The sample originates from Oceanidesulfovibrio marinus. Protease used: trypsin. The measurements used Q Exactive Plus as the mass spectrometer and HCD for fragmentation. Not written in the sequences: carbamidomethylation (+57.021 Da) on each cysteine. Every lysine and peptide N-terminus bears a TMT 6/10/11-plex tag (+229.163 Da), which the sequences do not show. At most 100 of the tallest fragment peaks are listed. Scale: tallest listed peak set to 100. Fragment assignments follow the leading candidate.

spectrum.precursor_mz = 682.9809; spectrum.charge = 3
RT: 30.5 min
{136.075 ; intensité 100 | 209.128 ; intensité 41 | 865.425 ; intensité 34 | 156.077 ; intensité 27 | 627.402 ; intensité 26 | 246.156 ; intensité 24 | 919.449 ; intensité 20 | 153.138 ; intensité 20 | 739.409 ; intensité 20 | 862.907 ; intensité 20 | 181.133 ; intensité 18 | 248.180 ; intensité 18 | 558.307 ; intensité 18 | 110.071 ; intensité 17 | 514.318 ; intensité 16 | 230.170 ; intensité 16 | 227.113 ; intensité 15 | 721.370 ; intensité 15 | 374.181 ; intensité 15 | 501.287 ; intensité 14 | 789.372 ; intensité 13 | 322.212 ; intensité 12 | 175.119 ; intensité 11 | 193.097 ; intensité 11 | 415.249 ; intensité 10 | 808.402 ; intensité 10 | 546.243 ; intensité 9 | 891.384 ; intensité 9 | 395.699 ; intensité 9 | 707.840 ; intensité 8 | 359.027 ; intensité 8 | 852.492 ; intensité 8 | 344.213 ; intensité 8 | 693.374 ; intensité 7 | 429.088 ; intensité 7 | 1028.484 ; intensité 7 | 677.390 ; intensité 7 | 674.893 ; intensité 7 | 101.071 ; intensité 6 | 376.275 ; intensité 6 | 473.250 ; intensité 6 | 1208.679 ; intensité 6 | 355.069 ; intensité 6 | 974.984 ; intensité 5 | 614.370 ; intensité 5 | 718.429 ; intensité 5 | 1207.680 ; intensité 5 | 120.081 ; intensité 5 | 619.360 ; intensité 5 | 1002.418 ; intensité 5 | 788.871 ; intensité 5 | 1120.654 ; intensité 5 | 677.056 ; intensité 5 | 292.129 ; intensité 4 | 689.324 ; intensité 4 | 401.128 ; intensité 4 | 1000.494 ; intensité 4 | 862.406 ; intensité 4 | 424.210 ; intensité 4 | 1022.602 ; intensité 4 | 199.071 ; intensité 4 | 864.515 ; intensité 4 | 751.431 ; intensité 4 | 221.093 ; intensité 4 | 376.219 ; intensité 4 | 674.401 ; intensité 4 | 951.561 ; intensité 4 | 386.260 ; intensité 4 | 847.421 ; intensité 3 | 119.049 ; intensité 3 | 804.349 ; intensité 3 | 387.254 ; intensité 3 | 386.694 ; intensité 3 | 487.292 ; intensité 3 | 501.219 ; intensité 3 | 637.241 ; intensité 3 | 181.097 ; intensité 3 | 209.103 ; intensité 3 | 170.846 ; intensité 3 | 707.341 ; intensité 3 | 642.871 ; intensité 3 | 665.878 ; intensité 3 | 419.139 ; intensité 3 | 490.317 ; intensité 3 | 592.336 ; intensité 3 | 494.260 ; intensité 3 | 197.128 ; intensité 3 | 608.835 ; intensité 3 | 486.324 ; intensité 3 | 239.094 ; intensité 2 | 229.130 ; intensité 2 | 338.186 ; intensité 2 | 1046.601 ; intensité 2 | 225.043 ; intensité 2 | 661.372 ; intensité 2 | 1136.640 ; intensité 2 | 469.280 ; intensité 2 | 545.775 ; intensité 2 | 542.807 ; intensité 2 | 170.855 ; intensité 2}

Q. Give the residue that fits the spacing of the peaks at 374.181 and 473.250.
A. A residue mass of 99.068, that of valine (V), matches the observed gap of 99.069.

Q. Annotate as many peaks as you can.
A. y1 156.077, y2 227.113, y3 374.181, y4 473.250, y6 689.324, y7 804.349, y8 891.384, b2 386.260, b3 501.287, b4 558.307, b5 721.370, b6 808.402, b7 865.425, b8 1028.484, y2-H2O 209.103, y9-NH3 1002.418, y9-H2O++ 501.219, b7-H2O 847.421, a5 693.374, a8 1000.494, SDSE internal 419.139, immonium Q 101.071, immonium H 110.071, immonium F 120.081, immonium Y 136.075, whole tag 230.170

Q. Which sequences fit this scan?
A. GVDGYSGYQSDSEVFAH
Certainty: 0.99
Alternative assignments: n/a

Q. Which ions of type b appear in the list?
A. b2, b3, b4, b5, b6, b7 and b8.

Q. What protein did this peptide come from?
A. Glutamate synthase (DQK91_01375, A0A6P1ZLE9), residues 223 to 239.

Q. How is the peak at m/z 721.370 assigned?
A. m/z 721.370 = b5; the first 5 residues (GVDGY), charge 1+.